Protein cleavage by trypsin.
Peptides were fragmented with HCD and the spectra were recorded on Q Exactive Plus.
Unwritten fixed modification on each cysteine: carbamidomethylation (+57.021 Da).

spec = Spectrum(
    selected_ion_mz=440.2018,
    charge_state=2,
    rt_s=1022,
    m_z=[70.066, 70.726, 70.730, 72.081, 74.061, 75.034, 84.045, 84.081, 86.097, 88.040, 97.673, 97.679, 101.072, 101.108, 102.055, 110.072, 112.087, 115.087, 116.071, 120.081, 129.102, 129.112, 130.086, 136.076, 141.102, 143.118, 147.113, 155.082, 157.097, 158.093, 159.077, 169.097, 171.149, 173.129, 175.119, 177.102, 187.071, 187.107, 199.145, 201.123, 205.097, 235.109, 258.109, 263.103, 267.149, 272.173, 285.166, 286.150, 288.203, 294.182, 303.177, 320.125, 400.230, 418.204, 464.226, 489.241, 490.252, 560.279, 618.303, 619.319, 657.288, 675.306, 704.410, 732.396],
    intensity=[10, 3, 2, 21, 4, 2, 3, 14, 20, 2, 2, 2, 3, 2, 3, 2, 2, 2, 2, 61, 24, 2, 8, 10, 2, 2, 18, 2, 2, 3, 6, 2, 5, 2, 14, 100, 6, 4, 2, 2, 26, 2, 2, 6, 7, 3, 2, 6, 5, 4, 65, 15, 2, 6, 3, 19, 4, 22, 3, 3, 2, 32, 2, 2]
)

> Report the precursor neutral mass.
From (m/z − 1.00728) × 2 we get 878.389 Da.

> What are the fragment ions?
175.119: y1, 303.177: y2, 418.204: y3, 489.241: y4, 560.279: y5, 675.306: y6, 205.097: b2, 320.125: b3, 158.093: y1-NH3, 285.166: y2-H2O, 286.150: y2-NH3, 177.102: a2, 159.077: int DA-CO, 187.071: int DA, 235.109: int FD-CO, 258.109: int DAA, 263.103: int FD, 84.045: imm(Q-NH3), 88.040: imm(D), 101.072: imm(Q), 112.087: imm(R-NH3), 120.081: imm(F), 129.112: imm(R)

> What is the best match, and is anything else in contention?
GFDAADQR (confidence 0.99)

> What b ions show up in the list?
b2 and b3.

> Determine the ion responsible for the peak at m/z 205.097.
Peak m/z 205.097 -> b2: the first 2 residues (GF), charge 1+.

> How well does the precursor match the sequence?
Expected m/z 440.2014; deviation +0.9 ppm.